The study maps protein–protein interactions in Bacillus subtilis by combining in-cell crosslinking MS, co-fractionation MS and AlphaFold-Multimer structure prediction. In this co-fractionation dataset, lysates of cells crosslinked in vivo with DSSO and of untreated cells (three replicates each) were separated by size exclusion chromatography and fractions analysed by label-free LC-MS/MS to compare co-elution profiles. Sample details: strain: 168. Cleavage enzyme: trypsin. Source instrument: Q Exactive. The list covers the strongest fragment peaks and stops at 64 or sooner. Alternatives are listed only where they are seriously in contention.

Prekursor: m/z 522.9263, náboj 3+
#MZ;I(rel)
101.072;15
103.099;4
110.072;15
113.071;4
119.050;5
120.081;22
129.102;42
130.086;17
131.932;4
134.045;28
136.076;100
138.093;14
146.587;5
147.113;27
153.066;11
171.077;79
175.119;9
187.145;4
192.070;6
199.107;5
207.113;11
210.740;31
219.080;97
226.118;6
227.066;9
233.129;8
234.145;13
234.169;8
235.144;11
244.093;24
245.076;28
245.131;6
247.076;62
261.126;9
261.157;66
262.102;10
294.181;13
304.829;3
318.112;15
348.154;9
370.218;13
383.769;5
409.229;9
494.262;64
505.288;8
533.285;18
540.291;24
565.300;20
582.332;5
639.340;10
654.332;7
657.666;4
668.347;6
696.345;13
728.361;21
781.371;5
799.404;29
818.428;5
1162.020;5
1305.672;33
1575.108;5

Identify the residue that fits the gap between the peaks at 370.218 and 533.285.
The step is 163.067; tyrosine (Y) has residue mass 163.063 and matches it.

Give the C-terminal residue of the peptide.
D, aspartate.

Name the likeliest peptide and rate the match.
RGVGYYLRNPEQD - almost certain, 99%

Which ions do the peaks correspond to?
Imm-Q 101.07, y1+ 134.05, Imm-Y 136.08, y2-H2O+ 244.09, y2-NH3+ 245.08, y2+ 262.10, b4+ 370.22, a5+ 505.29, b5+ 533.29, b9++ 540.29, a6+ 668.35, b6+ 696.35, b11+ 1305.67

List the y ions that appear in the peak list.
y1 and y2.

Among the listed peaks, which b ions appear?
b4, b5, b6, b9 and b11.

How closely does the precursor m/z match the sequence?
-1.0 ppm, based on a calculated m/z of 522.9268.

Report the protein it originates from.
Transcriptional regulatory protein WalR (walR, P37478), residues 223 to 235.